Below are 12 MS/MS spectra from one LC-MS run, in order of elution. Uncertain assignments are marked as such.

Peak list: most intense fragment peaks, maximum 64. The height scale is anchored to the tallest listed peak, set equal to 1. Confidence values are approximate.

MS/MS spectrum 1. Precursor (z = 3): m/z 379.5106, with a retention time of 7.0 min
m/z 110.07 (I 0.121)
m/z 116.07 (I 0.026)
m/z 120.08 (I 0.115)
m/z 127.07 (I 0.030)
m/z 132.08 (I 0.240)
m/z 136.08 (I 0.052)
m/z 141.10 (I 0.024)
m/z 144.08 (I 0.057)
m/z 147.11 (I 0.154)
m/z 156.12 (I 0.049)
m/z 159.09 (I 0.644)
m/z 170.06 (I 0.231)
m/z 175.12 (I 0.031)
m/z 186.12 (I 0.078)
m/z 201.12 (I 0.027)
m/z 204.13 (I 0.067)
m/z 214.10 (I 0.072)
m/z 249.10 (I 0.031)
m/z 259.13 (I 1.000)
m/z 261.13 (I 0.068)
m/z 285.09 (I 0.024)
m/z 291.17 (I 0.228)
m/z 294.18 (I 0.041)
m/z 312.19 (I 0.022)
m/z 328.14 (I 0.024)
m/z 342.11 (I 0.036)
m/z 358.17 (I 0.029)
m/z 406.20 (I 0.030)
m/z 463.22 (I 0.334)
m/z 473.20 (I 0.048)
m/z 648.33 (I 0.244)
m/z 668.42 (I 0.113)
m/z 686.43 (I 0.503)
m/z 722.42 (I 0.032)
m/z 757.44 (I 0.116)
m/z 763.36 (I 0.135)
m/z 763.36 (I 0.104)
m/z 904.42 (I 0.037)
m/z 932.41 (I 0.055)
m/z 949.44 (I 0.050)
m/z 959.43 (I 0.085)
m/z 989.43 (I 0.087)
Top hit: WWDGKGDSGK with an M+1 precursor
Match probability: 0.99
Other possibilities: none found
Mods: none | Intensity explained: 37%
Fragment assignments: y1 (147.11), imm W (159.09), y2-H2O (186.12), y2 (204.13), y3 (291.17), int. DGKG (358.17), y4 (406.20), y5 (463.22), y7 (648.33), y8 (763.36), y9-NH3 (932.41), y9 (949.44)

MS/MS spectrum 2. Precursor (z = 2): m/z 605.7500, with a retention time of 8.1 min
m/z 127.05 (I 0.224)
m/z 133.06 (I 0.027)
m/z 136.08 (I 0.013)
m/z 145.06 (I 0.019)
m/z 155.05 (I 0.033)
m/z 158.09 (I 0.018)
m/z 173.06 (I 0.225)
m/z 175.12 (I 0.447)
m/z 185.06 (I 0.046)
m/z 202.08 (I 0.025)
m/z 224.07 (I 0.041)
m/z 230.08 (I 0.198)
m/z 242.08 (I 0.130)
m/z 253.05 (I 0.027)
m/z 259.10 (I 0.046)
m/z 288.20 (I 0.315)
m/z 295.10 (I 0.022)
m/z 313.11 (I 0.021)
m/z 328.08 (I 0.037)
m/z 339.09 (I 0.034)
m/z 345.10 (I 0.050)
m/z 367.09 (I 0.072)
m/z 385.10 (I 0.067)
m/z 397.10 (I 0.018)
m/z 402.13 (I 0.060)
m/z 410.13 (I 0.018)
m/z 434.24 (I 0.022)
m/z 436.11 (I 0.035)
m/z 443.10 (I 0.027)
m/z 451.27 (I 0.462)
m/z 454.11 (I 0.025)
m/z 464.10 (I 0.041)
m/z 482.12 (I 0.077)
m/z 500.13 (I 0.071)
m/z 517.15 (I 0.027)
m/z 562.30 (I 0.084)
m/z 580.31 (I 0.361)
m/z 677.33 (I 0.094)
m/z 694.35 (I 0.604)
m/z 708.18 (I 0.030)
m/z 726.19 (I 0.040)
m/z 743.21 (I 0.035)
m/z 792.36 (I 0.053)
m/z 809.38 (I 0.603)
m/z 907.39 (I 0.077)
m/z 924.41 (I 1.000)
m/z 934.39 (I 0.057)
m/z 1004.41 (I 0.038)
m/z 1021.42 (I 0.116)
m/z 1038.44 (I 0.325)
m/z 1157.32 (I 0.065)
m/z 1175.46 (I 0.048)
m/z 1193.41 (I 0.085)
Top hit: GN[Deamidated]NDDNEYLR
Match probability: 0.98
Other possibilities: none found
Mods: deamidation on N2 | Intensity explained: 74%
Fragment assignments: imm Y (136.08), a2 (145.06), b2-H2O (155.05), y1-NH3 (158.09), b2 (173.06), y1 (175.12), int. N[Deamidated]N-CO (202.08), int. N[Deamidated]N (230.08), a3 (259.10), int. N[Deamidated]ND (345.10), b4-NH3 (385.10), b4 (402.13), y3-NH3 (434.24), y3 (451.27), b5-NH3 (500.13), b5 (517.15), y4-H2O (562.30), y4 (580.31), y5-NH3 (677.33), y5 (694.35), b7-NH3 (743.21), y6 (809.38), y7 (924.41), y8-NH3 (1021.42), y8 (1038.44)

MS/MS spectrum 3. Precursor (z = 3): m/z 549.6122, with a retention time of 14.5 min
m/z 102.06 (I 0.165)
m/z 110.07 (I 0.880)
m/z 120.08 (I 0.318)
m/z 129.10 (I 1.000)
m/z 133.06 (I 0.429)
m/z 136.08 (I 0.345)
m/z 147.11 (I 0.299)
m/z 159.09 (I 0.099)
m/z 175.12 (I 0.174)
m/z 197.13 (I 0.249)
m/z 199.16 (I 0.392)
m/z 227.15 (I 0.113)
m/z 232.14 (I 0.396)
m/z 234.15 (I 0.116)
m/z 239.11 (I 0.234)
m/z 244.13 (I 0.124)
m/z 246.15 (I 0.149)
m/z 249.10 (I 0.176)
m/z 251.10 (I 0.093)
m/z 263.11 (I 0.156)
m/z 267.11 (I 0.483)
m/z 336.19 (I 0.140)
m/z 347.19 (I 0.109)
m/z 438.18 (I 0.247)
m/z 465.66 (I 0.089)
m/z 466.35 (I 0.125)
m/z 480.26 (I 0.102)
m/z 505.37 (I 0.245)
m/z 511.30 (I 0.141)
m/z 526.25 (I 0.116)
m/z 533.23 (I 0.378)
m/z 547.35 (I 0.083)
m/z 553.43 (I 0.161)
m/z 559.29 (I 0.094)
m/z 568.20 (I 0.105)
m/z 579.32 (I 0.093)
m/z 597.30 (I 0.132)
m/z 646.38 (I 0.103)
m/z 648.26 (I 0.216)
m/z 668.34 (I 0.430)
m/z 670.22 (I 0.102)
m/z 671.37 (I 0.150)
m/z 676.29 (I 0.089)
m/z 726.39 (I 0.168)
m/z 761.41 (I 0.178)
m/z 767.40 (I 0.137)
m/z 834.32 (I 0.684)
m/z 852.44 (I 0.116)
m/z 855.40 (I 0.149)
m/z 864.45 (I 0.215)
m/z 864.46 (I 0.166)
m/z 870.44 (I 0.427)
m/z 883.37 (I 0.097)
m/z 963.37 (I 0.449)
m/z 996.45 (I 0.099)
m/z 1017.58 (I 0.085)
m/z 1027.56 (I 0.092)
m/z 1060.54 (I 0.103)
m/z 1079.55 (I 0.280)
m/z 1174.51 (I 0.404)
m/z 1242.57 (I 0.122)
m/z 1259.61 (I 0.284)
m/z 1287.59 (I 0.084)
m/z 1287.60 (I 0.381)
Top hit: GPGIAGSGQGLPGFSSEK with an M+1 precursor
Match probability: 0.55
Other possibilities: none found
Fragment assignments: imm E (102.06), imm F (120.08), b8 (597.30), y8 (864.45)

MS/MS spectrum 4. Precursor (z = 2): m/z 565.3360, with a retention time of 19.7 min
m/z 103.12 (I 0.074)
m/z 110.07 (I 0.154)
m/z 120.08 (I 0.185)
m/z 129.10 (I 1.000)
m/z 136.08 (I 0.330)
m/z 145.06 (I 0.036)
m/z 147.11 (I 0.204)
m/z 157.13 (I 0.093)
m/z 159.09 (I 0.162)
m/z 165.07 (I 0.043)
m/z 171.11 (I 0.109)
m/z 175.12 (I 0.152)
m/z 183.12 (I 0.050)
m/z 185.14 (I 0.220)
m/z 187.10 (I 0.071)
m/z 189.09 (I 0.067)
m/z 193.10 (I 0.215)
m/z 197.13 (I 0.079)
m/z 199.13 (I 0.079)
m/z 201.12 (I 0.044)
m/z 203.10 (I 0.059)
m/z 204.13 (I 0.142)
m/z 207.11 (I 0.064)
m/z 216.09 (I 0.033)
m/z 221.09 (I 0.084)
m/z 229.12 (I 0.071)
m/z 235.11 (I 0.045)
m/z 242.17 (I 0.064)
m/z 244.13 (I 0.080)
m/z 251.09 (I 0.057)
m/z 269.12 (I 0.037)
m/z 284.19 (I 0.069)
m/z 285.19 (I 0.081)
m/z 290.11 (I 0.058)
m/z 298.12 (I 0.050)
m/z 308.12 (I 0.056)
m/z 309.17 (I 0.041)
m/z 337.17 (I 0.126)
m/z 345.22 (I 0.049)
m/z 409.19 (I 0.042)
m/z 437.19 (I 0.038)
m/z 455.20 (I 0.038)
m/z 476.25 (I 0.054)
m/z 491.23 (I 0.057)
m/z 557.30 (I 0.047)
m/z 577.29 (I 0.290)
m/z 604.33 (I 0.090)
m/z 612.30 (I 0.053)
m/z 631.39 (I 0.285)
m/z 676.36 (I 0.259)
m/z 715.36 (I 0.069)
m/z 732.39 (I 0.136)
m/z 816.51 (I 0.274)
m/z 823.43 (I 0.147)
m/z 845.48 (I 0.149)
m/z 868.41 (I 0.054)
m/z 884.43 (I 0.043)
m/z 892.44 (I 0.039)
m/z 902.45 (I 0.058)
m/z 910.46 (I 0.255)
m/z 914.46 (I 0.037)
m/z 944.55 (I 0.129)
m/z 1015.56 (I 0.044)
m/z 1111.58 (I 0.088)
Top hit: LAVIQSEQIK with an M+1 precursor
Match probability: 0.90
Other possibilities: none found
Mods: none | Intensity explained: 26%
Fragment assignments: y1-H2O (129.10), y1 (147.11), b3 (284.19), y5 (604.33), y6-NH3 (715.36), y6 (732.39), y7 (845.48), y8 (944.55), y9 (1015.56)

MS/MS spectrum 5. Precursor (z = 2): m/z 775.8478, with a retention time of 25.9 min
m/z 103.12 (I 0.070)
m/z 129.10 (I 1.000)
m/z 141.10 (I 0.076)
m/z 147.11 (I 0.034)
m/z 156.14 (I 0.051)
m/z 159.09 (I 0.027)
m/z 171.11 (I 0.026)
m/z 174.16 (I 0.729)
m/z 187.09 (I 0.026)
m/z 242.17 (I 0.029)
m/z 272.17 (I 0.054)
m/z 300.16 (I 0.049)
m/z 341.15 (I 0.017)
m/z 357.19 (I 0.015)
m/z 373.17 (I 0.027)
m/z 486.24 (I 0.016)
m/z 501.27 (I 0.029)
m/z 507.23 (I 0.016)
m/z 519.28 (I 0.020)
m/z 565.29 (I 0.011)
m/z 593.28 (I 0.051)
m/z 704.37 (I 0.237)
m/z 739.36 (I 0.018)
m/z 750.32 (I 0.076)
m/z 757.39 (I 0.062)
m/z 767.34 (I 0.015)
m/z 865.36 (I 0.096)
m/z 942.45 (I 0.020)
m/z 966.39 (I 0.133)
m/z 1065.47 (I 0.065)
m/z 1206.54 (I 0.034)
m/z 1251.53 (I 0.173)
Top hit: LWGEVTN[Deamidated]NESMNR
Match probability: 0.85
Other possibilities: LWGEVTENDSMNR - 0.10
More than one peptide fits the precursor and some of the fragments.
Mods: deamidation on N7 | Intensity explained: 18%
Fragment assignments under the best match: imm W (159.09), a2 (272.17), b3 (357.19), b4 (486.24), y4 (507.23), y6 (750.32), parent-NH3^2+ (767.34), y8 (966.39), y9 (1065.47), y11 (1251.53)

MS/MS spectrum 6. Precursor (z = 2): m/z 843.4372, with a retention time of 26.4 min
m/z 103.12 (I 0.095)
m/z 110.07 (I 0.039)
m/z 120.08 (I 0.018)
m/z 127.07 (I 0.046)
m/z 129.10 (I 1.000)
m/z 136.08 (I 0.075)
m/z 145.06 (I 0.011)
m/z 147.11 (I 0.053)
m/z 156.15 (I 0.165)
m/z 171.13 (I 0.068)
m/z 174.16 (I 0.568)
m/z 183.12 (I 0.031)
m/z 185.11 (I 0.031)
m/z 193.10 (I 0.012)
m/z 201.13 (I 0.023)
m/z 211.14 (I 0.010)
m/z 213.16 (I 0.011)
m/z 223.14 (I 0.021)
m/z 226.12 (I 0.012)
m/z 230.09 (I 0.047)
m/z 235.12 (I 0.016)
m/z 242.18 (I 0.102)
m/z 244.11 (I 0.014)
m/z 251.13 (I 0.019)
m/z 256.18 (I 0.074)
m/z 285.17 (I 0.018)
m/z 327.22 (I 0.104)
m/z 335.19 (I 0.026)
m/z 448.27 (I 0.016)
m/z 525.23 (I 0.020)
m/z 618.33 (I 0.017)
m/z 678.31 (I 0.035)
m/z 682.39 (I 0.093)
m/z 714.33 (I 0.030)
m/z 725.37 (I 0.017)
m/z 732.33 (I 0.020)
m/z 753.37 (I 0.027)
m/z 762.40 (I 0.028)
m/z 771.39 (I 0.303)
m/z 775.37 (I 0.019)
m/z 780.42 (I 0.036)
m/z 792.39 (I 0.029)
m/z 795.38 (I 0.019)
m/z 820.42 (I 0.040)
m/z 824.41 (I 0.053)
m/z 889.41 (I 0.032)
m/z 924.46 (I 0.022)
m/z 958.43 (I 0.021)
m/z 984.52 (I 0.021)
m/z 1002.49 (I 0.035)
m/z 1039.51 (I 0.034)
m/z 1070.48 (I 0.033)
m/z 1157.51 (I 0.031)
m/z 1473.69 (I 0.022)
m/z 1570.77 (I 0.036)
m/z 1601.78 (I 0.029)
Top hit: IPSSFLQNDPHITSK with an M+2 precursor
Match probability: 0.70
Other possibilities: none found
Fragment assignments: imm H (110.07), imm F (120.08), y1-H2O (129.10), y1 (147.11), b2 (211.14), y3 (335.19), y4 (448.27), y6 (682.39), b9 (1002.49), y9 (1039.51), y14 (1570.77)

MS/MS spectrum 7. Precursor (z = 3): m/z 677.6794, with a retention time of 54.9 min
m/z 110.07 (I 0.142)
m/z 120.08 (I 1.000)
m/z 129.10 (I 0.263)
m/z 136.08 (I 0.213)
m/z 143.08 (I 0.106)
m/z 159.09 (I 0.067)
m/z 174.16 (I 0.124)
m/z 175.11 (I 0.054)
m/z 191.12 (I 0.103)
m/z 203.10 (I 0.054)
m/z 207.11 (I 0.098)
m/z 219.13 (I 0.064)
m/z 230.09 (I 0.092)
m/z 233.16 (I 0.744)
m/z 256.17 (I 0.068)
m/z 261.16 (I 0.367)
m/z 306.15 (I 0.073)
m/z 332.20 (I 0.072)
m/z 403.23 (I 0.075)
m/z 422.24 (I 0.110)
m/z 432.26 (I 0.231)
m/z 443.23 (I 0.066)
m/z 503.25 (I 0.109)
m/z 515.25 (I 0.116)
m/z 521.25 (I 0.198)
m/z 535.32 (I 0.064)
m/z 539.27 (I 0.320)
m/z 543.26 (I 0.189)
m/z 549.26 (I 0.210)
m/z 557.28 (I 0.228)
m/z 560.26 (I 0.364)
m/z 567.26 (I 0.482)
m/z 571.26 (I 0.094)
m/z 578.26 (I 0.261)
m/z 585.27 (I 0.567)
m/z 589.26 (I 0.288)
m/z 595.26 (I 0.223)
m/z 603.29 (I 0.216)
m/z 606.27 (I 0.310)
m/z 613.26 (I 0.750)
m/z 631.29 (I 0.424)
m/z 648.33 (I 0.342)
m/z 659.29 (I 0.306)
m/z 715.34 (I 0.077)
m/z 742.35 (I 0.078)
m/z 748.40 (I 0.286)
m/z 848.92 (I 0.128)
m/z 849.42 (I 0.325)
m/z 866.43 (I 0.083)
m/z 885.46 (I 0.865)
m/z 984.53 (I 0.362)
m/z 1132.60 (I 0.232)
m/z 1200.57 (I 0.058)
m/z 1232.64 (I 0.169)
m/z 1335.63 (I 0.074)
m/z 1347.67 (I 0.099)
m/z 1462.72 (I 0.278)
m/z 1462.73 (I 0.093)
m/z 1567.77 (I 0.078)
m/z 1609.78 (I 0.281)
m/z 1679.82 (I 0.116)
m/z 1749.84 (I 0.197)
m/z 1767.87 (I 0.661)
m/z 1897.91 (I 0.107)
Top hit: unassigned

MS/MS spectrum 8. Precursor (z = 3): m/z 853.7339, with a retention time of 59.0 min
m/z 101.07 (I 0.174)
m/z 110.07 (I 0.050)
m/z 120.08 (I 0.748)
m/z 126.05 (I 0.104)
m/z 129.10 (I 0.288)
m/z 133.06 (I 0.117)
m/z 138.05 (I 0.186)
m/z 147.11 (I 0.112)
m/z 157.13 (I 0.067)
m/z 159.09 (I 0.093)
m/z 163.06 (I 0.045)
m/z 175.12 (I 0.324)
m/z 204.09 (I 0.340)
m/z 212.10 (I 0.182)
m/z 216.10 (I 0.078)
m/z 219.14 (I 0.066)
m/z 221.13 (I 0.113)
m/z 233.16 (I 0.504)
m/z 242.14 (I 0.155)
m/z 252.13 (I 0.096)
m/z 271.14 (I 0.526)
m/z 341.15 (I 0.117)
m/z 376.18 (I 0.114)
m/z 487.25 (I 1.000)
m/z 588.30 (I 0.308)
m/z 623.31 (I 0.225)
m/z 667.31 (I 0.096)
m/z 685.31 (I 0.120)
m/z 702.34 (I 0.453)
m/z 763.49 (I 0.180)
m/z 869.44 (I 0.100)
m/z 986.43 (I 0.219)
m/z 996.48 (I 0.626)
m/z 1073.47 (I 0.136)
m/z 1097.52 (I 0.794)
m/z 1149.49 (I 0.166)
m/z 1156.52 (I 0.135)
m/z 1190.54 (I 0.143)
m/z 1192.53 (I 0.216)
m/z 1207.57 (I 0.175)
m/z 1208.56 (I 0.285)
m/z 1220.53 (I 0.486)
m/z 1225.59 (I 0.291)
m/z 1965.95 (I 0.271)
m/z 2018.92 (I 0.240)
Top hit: FLDM[Oxidation]GKDYYALQTFFNTPNEK with an M+1 precursor
Match probability: 0.99
Other possibilities: none found
Mods: oxidation on M4 | Intensity explained: 66%
Fragment assignments: imm Q (101.07), imm F (120.08), y1-H2O (129.10), y1 (147.11), int. PN (212.10), int. NT (216.10), int. PNE (341.15), b3 (376.18), y4 (487.25), y5 (588.30), b11^2+ (667.31), y6-NH3 (685.31), y6 (702.34), b8 (986.43), y8 (996.48), y9 (1097.52), b9 (1149.49), b10-CH4SO (1156.52), a10 (1192.53), y10-H2O (1207.57), y10-NH3 (1208.56), b10 (1220.53), y10 (1225.59), y17-NH3 (2018.92)

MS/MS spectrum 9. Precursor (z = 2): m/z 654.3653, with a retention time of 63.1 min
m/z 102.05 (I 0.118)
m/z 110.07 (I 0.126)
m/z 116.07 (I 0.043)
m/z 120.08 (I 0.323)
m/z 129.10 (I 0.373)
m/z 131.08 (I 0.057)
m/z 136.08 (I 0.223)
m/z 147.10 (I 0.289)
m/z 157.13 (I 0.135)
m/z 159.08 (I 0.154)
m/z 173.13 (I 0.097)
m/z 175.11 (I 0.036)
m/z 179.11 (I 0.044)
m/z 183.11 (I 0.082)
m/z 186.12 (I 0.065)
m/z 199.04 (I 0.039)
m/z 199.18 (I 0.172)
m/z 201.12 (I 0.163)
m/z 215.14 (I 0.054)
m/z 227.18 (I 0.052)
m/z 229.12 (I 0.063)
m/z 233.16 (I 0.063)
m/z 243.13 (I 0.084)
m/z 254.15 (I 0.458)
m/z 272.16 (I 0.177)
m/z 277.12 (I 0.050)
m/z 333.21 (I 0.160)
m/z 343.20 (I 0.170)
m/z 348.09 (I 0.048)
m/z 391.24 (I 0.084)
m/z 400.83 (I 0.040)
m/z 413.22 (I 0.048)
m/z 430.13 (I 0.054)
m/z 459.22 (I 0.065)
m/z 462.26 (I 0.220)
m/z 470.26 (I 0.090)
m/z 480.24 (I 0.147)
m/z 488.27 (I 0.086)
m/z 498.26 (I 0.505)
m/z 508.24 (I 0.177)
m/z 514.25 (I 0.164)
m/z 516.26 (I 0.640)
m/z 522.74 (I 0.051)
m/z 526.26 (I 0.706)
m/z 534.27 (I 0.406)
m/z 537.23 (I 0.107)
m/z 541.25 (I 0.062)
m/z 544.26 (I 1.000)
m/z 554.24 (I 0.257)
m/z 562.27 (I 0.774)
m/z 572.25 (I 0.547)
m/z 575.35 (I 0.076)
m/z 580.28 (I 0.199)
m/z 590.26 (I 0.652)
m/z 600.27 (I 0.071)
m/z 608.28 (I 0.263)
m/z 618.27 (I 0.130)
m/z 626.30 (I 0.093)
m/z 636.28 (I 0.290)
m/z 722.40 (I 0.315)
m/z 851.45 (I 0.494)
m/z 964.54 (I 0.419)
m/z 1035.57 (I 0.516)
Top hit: ASIALEFIESVK with an M+1 precursor
Match probability: 0.99
Other possibilities: none found
Mods: none | Intensity explained: 28%
Fragment assignments: imm E (102.05), imm F (120.08), y1-H2O (129.10), a2 (131.08), b3-H2O (254.15), b3 (272.16), y3 (333.21), b4 (343.20), y4 (462.26), y5 (575.35), y6 (722.40), y7 (851.45), y8 (964.54), y9 (1035.57)

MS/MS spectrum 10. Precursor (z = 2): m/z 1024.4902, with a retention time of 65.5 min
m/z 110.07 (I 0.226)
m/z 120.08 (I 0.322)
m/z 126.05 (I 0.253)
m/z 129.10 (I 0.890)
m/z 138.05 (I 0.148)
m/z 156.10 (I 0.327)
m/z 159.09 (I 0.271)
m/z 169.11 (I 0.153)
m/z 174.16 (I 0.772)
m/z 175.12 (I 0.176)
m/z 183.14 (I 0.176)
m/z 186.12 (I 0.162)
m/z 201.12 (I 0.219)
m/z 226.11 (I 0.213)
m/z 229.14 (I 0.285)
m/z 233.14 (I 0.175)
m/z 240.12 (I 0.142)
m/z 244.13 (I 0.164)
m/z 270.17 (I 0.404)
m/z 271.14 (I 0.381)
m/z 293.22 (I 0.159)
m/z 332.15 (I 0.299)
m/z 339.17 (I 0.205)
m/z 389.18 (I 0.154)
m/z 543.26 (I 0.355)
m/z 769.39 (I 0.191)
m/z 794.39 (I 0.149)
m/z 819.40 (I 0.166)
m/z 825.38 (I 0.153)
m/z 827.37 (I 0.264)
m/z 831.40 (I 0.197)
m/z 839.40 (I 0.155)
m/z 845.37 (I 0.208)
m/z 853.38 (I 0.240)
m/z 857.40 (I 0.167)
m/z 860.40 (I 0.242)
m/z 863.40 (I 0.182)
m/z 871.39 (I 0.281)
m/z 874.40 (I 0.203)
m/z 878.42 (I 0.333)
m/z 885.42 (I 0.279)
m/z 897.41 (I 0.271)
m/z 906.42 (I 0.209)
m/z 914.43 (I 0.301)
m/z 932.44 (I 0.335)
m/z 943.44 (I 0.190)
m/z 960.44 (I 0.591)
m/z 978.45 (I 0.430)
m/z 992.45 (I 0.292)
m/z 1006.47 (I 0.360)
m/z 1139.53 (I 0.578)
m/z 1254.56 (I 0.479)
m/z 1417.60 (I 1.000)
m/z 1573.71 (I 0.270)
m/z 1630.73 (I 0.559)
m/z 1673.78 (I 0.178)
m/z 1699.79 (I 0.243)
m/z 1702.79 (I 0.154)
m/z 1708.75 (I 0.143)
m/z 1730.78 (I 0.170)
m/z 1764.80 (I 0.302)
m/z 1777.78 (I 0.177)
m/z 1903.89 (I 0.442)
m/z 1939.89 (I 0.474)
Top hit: GVLFGGVYDFEETEESLR with an M+1 precursor
Match probability: 0.99
Other possibilities: none found
Mods: none | Intensity explained: 26%
Fragment assignments: imm F (120.08), a2 (129.10), y1 (175.12), y7 (863.40), y8 (992.45), y9 (1139.53), y10 (1254.56), y11 (1417.60), y13 (1573.71), y14 (1630.73), y15 (1777.78)

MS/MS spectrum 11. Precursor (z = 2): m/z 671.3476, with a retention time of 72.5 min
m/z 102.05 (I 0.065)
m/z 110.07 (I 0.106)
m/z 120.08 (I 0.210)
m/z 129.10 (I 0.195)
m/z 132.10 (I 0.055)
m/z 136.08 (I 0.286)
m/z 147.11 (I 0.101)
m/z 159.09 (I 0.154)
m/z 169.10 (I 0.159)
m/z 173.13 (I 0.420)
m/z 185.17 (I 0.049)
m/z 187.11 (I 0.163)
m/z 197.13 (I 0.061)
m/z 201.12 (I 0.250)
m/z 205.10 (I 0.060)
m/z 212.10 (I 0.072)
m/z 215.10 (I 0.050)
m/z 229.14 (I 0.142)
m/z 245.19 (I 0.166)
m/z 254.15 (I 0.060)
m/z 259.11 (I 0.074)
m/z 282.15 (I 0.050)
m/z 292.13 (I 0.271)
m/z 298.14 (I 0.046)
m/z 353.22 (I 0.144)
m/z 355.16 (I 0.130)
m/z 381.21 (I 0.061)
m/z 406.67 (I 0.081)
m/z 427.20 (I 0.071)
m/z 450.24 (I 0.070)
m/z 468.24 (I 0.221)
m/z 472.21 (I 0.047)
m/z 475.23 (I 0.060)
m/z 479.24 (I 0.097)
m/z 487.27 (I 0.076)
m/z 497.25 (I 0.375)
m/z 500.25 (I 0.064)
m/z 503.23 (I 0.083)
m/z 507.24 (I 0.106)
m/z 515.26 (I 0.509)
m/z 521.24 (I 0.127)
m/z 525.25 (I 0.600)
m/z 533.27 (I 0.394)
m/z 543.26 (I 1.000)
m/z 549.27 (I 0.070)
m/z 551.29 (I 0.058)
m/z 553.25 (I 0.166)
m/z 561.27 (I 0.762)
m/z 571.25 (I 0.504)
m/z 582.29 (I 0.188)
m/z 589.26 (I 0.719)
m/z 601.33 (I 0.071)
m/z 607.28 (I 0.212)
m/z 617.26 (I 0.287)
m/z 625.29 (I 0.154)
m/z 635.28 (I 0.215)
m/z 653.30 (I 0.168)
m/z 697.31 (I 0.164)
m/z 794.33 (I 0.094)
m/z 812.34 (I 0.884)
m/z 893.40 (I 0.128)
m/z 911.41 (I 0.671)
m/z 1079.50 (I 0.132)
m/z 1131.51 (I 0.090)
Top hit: NPEQLDDVVSIL
Match probability: 0.99
Other possibilities: none found
Mods: none | Intensity explained: 20% | Specificity: one end was not made by the enzyme
Fragment assignments: imm E (102.05), y1 (132.10), b2 (212.10), y2 (245.19), b5 (582.29), b6 (697.31), b7-H2O (794.33), b7 (812.34), b8-H2O (893.40), b8 (911.41), b10-H2O (1079.50)

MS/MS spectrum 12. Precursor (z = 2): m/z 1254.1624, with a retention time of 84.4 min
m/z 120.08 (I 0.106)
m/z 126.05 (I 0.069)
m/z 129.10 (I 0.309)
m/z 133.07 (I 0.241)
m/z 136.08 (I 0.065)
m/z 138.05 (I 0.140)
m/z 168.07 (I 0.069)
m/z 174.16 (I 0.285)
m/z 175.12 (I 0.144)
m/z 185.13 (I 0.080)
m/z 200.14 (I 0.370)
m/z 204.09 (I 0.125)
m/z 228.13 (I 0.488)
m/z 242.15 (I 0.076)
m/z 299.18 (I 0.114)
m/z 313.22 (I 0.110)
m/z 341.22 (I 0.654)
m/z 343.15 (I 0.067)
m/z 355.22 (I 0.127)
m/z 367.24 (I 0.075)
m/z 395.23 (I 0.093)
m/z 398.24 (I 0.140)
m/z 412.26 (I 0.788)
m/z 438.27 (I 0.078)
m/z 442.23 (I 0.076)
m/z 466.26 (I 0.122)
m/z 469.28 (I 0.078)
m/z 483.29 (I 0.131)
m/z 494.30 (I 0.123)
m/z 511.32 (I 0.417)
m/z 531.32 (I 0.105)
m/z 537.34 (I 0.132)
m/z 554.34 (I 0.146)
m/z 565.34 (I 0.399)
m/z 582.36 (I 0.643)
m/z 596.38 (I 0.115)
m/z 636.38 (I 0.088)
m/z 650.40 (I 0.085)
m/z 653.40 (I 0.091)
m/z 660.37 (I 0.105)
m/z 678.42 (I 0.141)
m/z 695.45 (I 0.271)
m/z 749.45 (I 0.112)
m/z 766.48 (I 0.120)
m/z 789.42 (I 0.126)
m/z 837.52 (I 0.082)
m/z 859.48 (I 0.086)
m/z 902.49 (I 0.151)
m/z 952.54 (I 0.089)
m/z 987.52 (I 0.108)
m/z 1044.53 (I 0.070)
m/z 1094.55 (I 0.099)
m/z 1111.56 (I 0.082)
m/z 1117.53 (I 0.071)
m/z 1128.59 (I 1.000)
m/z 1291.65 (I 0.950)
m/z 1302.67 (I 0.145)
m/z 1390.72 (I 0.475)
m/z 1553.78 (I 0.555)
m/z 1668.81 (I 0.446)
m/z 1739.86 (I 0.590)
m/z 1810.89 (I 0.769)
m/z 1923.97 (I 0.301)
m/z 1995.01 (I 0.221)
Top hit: NLLAVAIAADYVYPEIEELKDR with an M+2 precursor
Match probability: 0.99
Other possibilities: none found
Mods: none | Intensity explained: 75%
Fragment assignments: imm Y (136.08), y1 (175.12), int. LA (185.13), a2 (200.14), b2 (228.13), int. AVA (242.15), a3 (313.22), b3 (341.22), b4-NH3 (395.23), b4 (412.26), b5-NH3 (494.30), b5 (511.32), y4 (531.32), b6-NH3 (565.34), b6 (582.36), y5 (660.37), b7-NH3 (678.42), b7 (695.45), b8-NH3 (749.45), b8 (766.48), y6 (789.42), b9 (837.52), y7 (902.49), y9-NH3 (1111.56), y9 (1128.59), y10 (1291.65), y11 (1390.72), y12 (1553.78), y13 (1668.81), y14 (1739.86), y15 (1810.89), y16 (1923.97), y17 (1995.01)

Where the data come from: Cleavage enzyme: trypsin.